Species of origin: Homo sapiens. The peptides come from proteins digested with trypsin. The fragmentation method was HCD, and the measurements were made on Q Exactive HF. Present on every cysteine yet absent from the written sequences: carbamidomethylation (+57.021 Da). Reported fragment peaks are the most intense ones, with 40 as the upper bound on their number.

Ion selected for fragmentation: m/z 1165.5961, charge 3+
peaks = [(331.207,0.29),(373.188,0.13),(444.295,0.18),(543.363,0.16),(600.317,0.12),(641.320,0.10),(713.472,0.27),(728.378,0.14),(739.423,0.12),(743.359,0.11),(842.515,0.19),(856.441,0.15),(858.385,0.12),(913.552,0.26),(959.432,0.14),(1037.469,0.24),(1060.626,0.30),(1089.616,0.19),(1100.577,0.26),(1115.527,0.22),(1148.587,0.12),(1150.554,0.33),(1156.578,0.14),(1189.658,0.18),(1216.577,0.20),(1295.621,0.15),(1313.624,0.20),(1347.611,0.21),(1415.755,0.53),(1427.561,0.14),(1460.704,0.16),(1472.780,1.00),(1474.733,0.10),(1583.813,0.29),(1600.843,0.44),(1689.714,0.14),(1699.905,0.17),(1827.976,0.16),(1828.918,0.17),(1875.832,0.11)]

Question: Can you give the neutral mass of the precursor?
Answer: 3493.766 Da, found by subtracting 1.00728 from the m/z and multiplying the difference by 3.

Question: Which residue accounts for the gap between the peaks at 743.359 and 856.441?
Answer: For a gap of 113.082, the match is leucine or isoleucine (L/I), with residue mass 113.084.

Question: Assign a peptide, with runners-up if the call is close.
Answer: GLSEGVEALFYEPFQGAVQGPEEFAEGLVIGVR
Confidence in the match: near certain

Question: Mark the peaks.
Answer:
1472.780  y14+
1415.755  y13+
1600.843  y15+
1060.626  y10+
1583.813  y15-NH3+
331.207  y3+
713.472  y7+
913.552  y9+
1100.577  y21++
842.515  y8+
1189.658  y11+
444.295  y4+
1699.905  y16+
1827.976  y18+
543.363  y5+
856.441  b9+
1295.621  b12+
728.378  y14-NH3++
1156.578  y22-NH3++
373.188  internal PFQ
600.317  internal PFQGAV
743.359  b8+